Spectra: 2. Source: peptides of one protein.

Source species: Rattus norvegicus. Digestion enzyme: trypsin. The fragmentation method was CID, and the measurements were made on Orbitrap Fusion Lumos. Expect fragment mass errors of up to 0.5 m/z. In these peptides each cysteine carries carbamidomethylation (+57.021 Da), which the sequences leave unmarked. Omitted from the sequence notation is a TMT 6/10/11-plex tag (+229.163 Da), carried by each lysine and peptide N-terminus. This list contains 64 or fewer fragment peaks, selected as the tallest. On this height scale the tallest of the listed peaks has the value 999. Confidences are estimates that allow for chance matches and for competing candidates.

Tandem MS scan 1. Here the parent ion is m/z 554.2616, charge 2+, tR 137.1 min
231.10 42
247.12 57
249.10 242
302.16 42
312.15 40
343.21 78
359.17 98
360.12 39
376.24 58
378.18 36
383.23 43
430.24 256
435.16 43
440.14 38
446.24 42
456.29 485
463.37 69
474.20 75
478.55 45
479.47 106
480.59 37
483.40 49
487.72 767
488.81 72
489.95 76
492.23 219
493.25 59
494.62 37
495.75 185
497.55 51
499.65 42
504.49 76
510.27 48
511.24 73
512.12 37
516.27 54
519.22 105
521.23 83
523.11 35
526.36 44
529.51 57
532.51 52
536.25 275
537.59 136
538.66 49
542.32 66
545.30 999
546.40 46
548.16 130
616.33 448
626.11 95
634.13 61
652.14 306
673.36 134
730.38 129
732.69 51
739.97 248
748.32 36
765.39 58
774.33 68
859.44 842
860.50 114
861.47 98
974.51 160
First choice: LLCGGEDD
Conf.: 99%
Fragment annotation: 231.10 [y2-H2O]; 249.10 [y2]; 343.21 [b1]; 378.18 [y3]; 435.16 [y4]; 456.29 [b2]; 474.20 [y5-H2O]; 492.23 [y5]; 493.25 [y5 isotope]; 545.30 [precursor-H2O++]; 616.33 [b3]; 634.13 [y6-H2O]; 652.14 [y6]; 673.36 [b4]; 730.38 [b5]; 859.44 [b6]; 860.50 [b6 isotope]; 974.51 [b7]

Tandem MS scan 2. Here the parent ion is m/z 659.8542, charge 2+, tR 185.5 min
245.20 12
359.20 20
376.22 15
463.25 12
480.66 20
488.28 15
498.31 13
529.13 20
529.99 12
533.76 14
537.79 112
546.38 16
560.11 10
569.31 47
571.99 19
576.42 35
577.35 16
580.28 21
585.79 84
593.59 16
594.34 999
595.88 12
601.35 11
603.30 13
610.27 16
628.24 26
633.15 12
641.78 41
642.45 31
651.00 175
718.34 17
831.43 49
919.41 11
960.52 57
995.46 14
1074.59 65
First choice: ETSGNLENLL
Conf.: 99%
Fragment annotation: 245.20 [y2]; 488.28 [y4]; 576.42 [a4]; 651.00 [precursor-H2O++]; 718.34 [b5]; 831.43 [b6]; 1074.59 [b8]

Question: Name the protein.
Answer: Annexin A5 (Anxa5, P14668).

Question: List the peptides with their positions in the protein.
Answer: ETSGNLENLL (226-235), LLCGGEDD (312-319).

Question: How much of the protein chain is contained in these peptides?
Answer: They account for 18 of the protein's 319 residues (6%).